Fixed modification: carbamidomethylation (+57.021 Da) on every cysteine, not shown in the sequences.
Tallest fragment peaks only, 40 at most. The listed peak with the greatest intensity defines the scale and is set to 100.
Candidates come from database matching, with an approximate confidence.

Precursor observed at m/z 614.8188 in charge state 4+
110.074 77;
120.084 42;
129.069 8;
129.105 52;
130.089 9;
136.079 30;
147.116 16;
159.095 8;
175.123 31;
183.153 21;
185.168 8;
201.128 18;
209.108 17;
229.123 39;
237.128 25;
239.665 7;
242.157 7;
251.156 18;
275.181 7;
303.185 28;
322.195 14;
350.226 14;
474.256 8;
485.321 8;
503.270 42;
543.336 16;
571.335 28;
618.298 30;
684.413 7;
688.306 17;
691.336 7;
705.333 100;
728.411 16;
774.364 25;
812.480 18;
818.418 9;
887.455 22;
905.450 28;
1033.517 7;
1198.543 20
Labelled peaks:
905.450: y8
Ranking:
- [Acetyl]-IDNVKKQISNLQQSISDAEQR (50%)

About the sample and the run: Organism: Homo sapiens. Fragmentation was done with HCD.